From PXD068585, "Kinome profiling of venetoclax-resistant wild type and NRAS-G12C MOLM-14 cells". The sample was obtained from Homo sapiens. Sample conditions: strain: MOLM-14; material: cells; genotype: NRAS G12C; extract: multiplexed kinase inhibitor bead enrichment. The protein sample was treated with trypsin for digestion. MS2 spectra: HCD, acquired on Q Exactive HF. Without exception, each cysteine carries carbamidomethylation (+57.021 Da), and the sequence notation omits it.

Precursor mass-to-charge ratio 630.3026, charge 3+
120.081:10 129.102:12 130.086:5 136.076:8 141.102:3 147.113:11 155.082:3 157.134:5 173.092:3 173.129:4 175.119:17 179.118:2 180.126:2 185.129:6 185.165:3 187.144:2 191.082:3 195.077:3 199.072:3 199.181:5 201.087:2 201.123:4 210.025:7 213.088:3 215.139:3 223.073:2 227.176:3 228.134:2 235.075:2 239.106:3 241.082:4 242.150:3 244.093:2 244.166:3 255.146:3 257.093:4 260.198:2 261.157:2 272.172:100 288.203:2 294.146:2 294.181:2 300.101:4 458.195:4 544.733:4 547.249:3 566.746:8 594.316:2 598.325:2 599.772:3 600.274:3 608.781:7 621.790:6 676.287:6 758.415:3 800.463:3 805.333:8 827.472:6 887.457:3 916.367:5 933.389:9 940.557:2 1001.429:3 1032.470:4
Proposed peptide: IALGNEASTVQEEEQDR
Posterior probability: 0.99
Chemical formula: C76H125N23O33 | Monoisotopic mass: 1887.8810 Da | Share of listed intensity explained: 19% | Bond coverage: 8 of 16 | From protein: Serine/threonine-protein kinase Nek3 (NEK3, P51956) | Protein positions: 300-316 | Organism: Homo sapiens
Ion assignments: 157.134 -> a2 | 175.119 -> y1 | 185.129 -> b2 | 458.195 -> y7-H2O²⁺ | 547.249 -> y4 | 598.325 -> b6 | 676.287 -> y5 | 805.333 -> y6 | 916.367 -> y7-NH3 | 933.389 -> y7 | 1032.470 -> y8